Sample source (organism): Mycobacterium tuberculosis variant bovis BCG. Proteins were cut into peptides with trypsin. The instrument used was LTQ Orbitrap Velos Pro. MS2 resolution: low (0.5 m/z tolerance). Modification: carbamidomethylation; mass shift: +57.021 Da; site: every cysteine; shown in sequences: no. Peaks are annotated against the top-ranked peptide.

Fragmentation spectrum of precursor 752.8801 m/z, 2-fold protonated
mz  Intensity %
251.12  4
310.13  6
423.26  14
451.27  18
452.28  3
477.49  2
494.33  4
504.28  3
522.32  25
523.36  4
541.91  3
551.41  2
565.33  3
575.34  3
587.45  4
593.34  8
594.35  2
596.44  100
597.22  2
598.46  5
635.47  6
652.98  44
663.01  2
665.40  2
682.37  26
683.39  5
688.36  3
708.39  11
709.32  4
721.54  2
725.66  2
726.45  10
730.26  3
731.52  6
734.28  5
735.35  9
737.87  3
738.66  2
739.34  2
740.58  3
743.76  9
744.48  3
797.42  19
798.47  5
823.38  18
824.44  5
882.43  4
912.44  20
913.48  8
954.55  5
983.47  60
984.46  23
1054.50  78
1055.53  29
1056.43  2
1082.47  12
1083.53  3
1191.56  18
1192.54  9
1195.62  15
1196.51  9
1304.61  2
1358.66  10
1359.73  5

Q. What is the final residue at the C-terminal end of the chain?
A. K = lysine.

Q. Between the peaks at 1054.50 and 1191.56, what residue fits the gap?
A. The step is 137.06; histidine (H) has residue mass 137.06 and matches it.

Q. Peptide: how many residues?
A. It has 13 residues.

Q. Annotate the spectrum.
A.
596.44  y10++
1054.50  y9
983.47  y8
652.98  y11++
1055.53  y9 isotope
682.37  y5
522.32  b5
984.46  y8 isotope
912.44  y7
797.42  y6
451.27  b4
1191.56  y10
823.38  b8
1195.62  b11
423.26  y3
1082.47  b10
708.39  b7
1358.66  b12
1192.54  y10 isotope
1196.51  b11 isotope
743.76  parent-H2O++
913.48  y7 isotope
593.34  b6
310.13  y2
798.47  y6 isotope
1359.73  b12 isotope
683.39  y5 isotope
824.44  b8 isotope
954.55  b9
523.36  b5 isotope
709.32  b7 isotope
494.33  a5
504.28  b5-H2O
1083.53  b10 isotope
575.34  b6-H2O
565.33  a6
452.28  b4 isotope
594.35  b6 isotope
1304.61  y11
551.41  y4
665.40  y5-NH3

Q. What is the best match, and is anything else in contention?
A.
* SLLHAADDMQLYK: 99%

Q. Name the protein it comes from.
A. Glutamine synthetase (glnA1, P9WN39), residues 234 to 246.